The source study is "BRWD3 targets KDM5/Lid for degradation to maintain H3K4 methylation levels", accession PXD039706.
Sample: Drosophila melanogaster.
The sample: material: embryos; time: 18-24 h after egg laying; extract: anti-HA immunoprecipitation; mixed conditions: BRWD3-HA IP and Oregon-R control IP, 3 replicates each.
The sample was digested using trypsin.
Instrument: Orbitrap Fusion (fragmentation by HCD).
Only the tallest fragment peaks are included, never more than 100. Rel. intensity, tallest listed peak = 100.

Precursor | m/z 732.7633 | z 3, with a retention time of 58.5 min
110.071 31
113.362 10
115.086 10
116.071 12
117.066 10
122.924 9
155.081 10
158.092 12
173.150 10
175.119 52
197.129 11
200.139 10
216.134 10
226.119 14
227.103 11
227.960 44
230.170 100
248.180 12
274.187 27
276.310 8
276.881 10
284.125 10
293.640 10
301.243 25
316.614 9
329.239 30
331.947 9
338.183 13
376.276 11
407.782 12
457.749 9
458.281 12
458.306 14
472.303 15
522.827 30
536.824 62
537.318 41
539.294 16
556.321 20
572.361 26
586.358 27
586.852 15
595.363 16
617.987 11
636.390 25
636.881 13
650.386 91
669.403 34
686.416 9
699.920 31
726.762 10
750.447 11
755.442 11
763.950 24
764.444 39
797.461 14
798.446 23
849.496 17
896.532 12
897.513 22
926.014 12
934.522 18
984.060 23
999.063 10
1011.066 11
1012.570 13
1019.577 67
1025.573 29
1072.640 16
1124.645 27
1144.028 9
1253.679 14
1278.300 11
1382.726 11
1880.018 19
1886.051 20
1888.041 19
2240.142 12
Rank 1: (tmt)-VQK(tmt)EEVQVQ(deam)LGPQVR 99%
Mods: a TMT 6/10/11-plex tag on the N-terminus, a TMT 6/10/11-plex tag on K3 and deamidation on Q9
Backbone bonds with an ion: 12 of 14
Protein match: Small ribosomal subunit protein uS11A (RpS14a, C0HKA0)
Species: Drosophila melanogaster
Neutral mass: 2195.268 Da
Peak identities:
- whole tag, 230.17
- b7(2+), 650.39
- b5(2+), 536.82
- y1, 175.12
- b9(2+), 764.44
- y6, 669.40
- b8(2+), 699.92
- b1, 329.24
- y9, 1025.57
- y10, 1124.65
- y2, 274.19
- b6(2+), 586.36
- a1, 301.24
- y7, 798.45
- y8, 897.51
- y5, 556.32
- y14(2+), 934.52
- b11(2+), 849.50
- y5-NH3, 539.29
- b5, 1072.64
- b4(2+), 472.30
- int PQ, 226.12
- y11, 1253.68
- b3(2+), 407.78
- y14-NH3(2+), 926.01
- y1-NH3, 158.09
- y12, 1382.73
- b9-H2O(2+), 755.44
- int GP, 155.08
- precursor-H2O(3+), 726.76